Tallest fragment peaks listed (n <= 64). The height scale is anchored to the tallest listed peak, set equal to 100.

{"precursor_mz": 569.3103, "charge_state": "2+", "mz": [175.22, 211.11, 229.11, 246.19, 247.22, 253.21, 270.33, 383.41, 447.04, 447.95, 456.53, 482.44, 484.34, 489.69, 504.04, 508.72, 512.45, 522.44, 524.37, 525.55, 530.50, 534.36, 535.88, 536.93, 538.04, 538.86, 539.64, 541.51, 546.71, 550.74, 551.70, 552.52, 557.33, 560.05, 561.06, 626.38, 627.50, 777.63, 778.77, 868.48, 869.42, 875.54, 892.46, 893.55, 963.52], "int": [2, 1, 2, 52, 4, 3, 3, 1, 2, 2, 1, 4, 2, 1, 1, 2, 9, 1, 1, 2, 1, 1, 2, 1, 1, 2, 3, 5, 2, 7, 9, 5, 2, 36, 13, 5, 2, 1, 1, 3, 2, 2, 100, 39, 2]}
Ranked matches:
1. LRLEGHADAR (high)
Modified residues: none | Elemental formula: C47H80N18O15 | Calculated mass: 1136.6051 Da | Share of listed intensity explained: 76% | Bond coverage: 4 of 9 | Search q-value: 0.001
Fragment assignments: 229.11 y(2)-NH3; 246.19 y(2); 253.21 b(2)-NH3; 270.33 b(2); 482.44 b(9)^2; 512.45 b(4); 560.05 precursor-H2O^2; 626.38 y(6); 627.50 y(6) M+1; 868.48 y(8); 869.42 y(8) M+1; 875.54 b(8)-NH3; 892.46 b(8); 893.55 b(8) M+1; 963.52 b(9)

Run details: The study covers Bathymodiolus thermophilus and Bathymodiolus azoricus. Recorded for this sample: material: gill tissue. Enzymatic digestion was performed using trypsin. MS2 resolution: low (0.5 m/z tolerance).